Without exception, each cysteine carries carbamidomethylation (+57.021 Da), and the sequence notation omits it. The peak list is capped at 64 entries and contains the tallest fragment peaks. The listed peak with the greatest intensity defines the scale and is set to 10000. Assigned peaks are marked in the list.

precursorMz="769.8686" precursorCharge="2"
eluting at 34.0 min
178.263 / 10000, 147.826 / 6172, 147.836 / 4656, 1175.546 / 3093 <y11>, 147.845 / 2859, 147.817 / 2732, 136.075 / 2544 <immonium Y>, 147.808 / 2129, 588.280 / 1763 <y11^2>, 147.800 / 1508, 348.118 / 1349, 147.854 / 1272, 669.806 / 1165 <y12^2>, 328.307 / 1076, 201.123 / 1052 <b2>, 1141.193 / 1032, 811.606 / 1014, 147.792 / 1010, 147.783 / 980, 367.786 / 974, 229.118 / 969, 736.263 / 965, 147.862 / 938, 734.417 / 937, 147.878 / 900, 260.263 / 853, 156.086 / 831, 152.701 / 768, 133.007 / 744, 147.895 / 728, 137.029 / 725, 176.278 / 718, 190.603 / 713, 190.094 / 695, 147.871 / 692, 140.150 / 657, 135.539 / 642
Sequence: SLYPSNSQVSEEAK - 60%; else something unlisted - 40%

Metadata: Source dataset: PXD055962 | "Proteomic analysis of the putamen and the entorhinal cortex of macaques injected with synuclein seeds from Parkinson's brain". Sample conditions: organism: Papio (baboon). The peptides result from digestion with trypsin. MS instrument: Orbitrap Fusion Lumos | fragmentation: HCD.